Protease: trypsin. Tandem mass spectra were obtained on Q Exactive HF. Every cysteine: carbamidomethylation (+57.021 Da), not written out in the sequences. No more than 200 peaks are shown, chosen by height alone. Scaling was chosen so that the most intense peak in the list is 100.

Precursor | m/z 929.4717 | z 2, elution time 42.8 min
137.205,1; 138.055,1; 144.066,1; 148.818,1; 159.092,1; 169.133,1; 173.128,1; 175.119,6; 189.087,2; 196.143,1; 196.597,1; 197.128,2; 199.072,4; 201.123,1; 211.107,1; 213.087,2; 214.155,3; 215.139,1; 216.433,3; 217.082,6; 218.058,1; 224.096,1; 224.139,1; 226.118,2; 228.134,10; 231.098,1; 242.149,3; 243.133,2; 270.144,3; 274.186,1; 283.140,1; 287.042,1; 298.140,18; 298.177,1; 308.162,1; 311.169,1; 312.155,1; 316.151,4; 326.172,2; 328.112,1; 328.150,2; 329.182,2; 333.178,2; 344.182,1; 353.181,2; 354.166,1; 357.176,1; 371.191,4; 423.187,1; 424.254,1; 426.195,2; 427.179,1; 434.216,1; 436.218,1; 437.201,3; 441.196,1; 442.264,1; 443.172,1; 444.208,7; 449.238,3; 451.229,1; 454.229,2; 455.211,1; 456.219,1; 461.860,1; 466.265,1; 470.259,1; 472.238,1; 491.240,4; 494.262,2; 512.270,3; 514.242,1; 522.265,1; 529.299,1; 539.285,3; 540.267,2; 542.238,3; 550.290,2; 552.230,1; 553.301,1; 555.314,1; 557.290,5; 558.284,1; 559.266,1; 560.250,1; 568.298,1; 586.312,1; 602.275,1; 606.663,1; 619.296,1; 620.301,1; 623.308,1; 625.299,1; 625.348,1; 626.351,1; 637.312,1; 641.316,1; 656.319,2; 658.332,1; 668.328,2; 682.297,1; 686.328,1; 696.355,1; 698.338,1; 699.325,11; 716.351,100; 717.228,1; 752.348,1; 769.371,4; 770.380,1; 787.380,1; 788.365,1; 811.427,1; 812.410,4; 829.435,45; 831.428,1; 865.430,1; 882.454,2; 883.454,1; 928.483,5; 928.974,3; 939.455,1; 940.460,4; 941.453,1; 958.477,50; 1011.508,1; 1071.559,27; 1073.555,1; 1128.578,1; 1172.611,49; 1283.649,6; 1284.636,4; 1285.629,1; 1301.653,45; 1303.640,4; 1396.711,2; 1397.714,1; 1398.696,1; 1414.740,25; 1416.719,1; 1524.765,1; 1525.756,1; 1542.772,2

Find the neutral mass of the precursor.
Mass (neutral) 1856.929 Da, computed as (m/z − 1.00728) × 2.

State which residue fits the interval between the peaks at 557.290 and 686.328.
Observed 129.038, residue mass 129.043, matched to glutamate (E).

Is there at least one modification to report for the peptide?
No modification to report.

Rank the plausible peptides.
DTVQLETLELPQGCVR
Confidence in the match: 99%

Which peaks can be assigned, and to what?
y6 716.351
y8 958.477
y10 1172.611
y7 829.435
y11 1301.653
y9 1071.559
y12 1414.740
b3-H2O 298.140
y6-NH3 699.325
internal-VQ 228.134
b4 444.208
y11-H2O 1283.649
y1 175.119
b2 217.082
b5 557.290
b3 316.151
y4 491.240
y7-NH3 812.410
y11-NH3 1284.636
internal-QLE 371.191
b7-H2O 769.371
y8-H2O 940.460
b2-H2O 199.072
b5-H2O 539.285
internal-QL 242.149
internal-QL-CO 214.155
internal-PQGCV 542.238
internal-TVQ 329.182
b5-NH3 540.267
internal-QLE-H2O 353.181
y12-H2O 1396.711
b4-H2O 426.195
internal-LET-H2O 326.172
internal-LE 243.133
b6-H2O 668.328
internal-PQ 226.118
a2 189.087
internal-TL-H2O 197.128
b8-H2O 882.454
internal-ET-H2O 213.087
y5 619.296
y13-NH3 1525.756
b7 787.380
y13-H2O 1524.765
b6 686.328
internal-PQGC 443.172
internal-LET 344.182
y11-NH3 isotope 1285.629
internal-TV 201.123
internal-TV-CO 173.128
b7-H2O isotope 770.380
y2 274.186
y3 434.216
b9-H2O 1011.508
internal-TL 215.139
internal-QLET 472.238
internal-TVQ-H2O 311.169
y5-NH3 602.275
a5 529.299
internal-ET 231.098
internal-PQG 283.140
internal-VQLE 470.259
b4-NH3 427.179
internal-TVQL 442.264
internal-GC 218.058
y12-H2O isotope 1397.714
y5 isotope 620.301
b8-H2O isotope 883.454

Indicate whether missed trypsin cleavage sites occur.
It has none.

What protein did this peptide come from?
Peptidyl-prolyl cis-trans isomerase FKBP10 (Fkbp10, Q61576), residues 265 to 280.

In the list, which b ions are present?
b2, b3, b4, b5, b6 and b7.

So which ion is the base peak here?
m/z 716.351 is identified as y6, representing the last 6 residues (PQGCVR), charge 1+.